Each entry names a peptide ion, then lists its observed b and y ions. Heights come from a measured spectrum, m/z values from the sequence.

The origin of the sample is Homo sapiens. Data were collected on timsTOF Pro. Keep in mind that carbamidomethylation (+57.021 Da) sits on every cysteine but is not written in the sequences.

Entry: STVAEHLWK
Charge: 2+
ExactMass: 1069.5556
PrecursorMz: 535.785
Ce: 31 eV
mz: [288.155,333.192,446.276,583.335,625.294,712.378,738.378,783.415,882.483]
intensity: [14,100,17,42,24,51,24,48,40]
label: ["b3","y2","y3","y4","b6","y5","b7","y6","y7"]

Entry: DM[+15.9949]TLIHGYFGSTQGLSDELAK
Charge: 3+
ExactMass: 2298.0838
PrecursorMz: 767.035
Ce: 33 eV
mz: [218.150,263.070,331.234,331.671,364.117,460.277,474.218,477.201,480.753,531.277,547.752,574.793,575.304,576.263,590.285,619.779,662.336,670.303,727.344,734.332,775.420,784.366,786.881,832.441,855.410,947.429,960.500,968.494,1019.018,1041.478,1061.547,1094.498,1151.519,1205.601,1238.551]
intensity: [93,31,24,65,26,39,53,20,81,52,100,49,36,41,18,34,83,79,82,36,55,43,44,71,41,18,24,32,64,17,22,18,31,21,8]
label: ["y2","b2","y3","y6²⁺","b3","y4","b8²⁺","b4","y9²⁺","y10²⁺","b9²⁺","y11²⁺","y5","b10²⁺","b5","b11²⁺","y6","b12²⁺","b6","b13²⁺","y7","b7","y15²⁺","y8","y16²⁺","b8","y9","y18²⁺","y19²⁺","b19²⁺","y10","b9","b10","y12","b11"]

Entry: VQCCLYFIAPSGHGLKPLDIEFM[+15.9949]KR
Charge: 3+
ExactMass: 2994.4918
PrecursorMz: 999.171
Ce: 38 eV
mz: [228.134,303.214,388.165,477.739,548.196,646.855,661.280,731.908,824.343,839.444,916.453,920.991,956.509,971.411,1013.051,1021.521,1067.555,1084.495,1086.585,1168.117,1224.659,1252.585,1384.690]
intensity: [79,100,67,11,81,68,64,60,81,25,74,37,98,25,62,46,92,29,94,82,48,58,57]
label: ["b2","y2","b3","y7²⁺","b4","y10²⁺","b5","y12²⁺","b6","y6","b16²⁺","y16²⁺","y17²⁺","b7","y18²⁺","b18²⁺","y8","b8","y19²⁺","y20²⁺","y21²⁺","b10","y23²⁺"]

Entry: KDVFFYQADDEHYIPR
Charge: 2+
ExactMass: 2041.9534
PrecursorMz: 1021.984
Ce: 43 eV
mz: [272.172,385.256,490.266,548.319,637.334,685.378,800.398,928.456,929.448,999.493,1243.570,1406.634,1495.649]
intensity: [77,35,31,69,54,37,59,14,48,100,35,77,32]
label: ["y2","y3","b4","y4","b5","y5","b6","b7","y7","b8","y10","y11","b12"]

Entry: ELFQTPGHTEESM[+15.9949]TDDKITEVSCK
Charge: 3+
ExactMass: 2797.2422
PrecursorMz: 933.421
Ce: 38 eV
mz: [243.134,307.143,390.202,394.175,482.760,493.244,518.261,540.274,619.309,648.311,723.334,752.325,765.345,773.383,829.866,836.418,894.387,910.442,917.875,944.911,1011.489,1038.465,1079.540,1090.478,1141.002,1153.510,1203.044,1205.031,1246.560,1278.565]
intensity: [72,44,27,59,82,58,63,77,100,39,47,66,83,53,45,22,87,41,50,58,43,55,15,93,9,47,57,64,21,44]
label: ["b2","y2","b3","y3","y8²⁺","y4","b4","y9²⁺","b5","y11²⁺","y6","b13²⁺","y13²⁺","b7","y14²⁺","y7","y15²⁺","b8","b16²⁺","y16²⁺","b9","b18²⁺","y9","y19²⁺","y20²⁺","b20²⁺","b21²⁺","y21²⁺","b22²⁺","y22²⁺"]

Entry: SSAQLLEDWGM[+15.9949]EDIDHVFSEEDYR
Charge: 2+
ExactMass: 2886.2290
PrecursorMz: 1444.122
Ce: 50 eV
mz: [338.182,374.167,453.209,487.251,600.335,798.326,844.405,945.395,1030.484,1044.463,1409.633]
intensity: [82,68,59,68,41,42,54,100,83,15,41]
label: ["y2","b4","y3","b5","b6","y6","b8","y7","b9","y8","y11"]